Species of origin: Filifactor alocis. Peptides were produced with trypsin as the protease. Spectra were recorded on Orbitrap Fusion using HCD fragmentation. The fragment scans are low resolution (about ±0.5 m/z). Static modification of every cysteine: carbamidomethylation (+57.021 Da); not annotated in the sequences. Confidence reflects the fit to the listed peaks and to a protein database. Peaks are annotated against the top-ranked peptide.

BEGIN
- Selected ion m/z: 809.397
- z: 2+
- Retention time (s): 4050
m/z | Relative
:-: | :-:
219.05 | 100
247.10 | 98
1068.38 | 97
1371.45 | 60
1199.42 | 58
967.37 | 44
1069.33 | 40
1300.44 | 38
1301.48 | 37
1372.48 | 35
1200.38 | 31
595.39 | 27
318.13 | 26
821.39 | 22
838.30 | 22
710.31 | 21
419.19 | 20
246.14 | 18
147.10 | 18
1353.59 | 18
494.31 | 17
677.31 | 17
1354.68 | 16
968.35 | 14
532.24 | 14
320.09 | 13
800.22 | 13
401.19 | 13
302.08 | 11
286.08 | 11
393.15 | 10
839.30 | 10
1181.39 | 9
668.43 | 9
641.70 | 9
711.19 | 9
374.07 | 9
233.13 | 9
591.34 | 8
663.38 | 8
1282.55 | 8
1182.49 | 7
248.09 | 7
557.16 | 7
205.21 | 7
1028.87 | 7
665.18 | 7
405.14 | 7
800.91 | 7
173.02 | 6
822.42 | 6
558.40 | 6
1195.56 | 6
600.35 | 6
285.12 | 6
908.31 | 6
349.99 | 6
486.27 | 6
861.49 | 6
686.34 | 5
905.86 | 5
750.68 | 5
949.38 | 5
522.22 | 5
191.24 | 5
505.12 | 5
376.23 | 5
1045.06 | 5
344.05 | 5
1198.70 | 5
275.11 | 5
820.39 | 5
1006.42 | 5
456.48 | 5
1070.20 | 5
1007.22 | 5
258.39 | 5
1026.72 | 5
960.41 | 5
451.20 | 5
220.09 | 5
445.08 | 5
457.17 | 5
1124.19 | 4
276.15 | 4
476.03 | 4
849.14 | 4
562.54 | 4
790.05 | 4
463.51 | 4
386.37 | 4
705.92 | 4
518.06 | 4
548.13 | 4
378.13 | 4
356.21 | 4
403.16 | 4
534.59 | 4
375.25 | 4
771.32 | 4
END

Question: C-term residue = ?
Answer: Lysine (K).

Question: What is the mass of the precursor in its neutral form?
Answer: 1616.779 Da, where the mass equals 2 times (m/z − 1.00728).

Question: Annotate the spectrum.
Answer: y_1 +K (147.10), y_2 +V (246.14), y_3 +F (393.15), y_4 +T (494.31), y_5 +T (595.39), y_6 +D (710.31), y_7 +Q (838.30), y_8 +E (967.37), y_9 +T (1068.38), y_10 +M (1199.42), y_10^2 (600.35), y_11 +T (1300.44), y_12 +A (1371.45), b_2 +VF (247.10), b_3 +A (318.13), b_4 +T (419.19), b_8 (908.31), y_3-NH3 (376.23), y_7-H2O (820.39), y_7-NH3 (821.39), y_8-H2O (949.38), y_10-H2O (1181.39), y_10-H2O^2 (591.34), y_11-H2O (1282.55), y_11-H2O^2 (641.70), y_12-H2O (1353.59), y_12-H2O^2 (677.31), b_4-H2O (401.19), b_5-H2O (532.24), b_9-NH3 (1006.42), a_2 (219.05), a_5 (522.22), prec-H2O^2 (800.22), y_6 13C (711.19), y_7-NH3 13C (822.42), y_7 13C (839.30), y_8 13C (968.35), y_9 13C (1069.33), y_10 13C (1200.38), y_11 13C (1301.48), y_12-H2O 13C (1354.68)

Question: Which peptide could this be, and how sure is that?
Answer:
* VFATMTEQDTTFVK	very high

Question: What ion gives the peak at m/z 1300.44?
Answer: Peak m/z 1300.44 -> y_11: the last 11 residues (TMTEQDTTFVK), charge 1+.

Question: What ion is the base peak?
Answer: Peak m/z 219.05 -> a_2: the first 2 residues (VF), charge 1+, minus CO.

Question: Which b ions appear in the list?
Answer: b2, b3, b4 and b8.

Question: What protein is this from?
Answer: Copper amine oxidase domain protein (HMPREF0389_01546, D6GTV7), residues 142 to 155.